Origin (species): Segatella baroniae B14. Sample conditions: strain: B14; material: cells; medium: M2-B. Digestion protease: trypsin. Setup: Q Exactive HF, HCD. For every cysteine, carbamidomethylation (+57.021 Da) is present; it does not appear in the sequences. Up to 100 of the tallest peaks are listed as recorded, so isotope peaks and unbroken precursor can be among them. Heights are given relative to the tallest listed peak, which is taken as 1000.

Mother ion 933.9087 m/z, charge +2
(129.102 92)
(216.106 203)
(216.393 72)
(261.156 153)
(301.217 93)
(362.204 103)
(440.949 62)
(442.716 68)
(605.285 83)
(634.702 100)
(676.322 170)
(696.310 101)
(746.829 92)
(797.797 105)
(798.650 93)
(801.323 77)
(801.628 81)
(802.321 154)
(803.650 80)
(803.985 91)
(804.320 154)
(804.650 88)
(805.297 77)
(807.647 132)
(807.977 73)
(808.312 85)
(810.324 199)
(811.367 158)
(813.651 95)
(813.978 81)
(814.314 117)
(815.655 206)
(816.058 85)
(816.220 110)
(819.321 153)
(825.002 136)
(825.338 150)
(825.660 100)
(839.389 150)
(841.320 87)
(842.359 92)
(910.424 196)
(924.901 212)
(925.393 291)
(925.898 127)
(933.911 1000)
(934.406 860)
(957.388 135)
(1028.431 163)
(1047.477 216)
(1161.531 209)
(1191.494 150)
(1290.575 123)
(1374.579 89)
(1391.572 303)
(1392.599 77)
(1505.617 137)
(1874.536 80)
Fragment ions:
129.10 → y1-H2O
261.16 → y2
362.20 → y3
605.29 → y5
676.32 → y6
696.31 → y12++
746.83 → y13++
802.32 → b8-H2O
811.37 → y14++
839.39 → y7
910.42 → y8
924.90 → p-H2O++
925.39 → p-NH3++
925.90 → p-NH3++ iso1
933.91 → p++
934.41 → p++ iso1
957.39 → b9
1028.43 → b10
1047.48 → y9
1161.53 → y10
1191.49 → b11
1290.58 → y11
1374.58 → y12-NH3
1391.57 → b13
1505.62 → b14
Leading candidate: GTSETTENHAYAENTNK
Probability correct: 0.99
Not ruled out: nothing close
Calculated mass: 1865.8028 Da; Precursor error: +0.0 ppm; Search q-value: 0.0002; Protein's organism: Segatella baroniae; Measured neutral mass: 1865.803 Da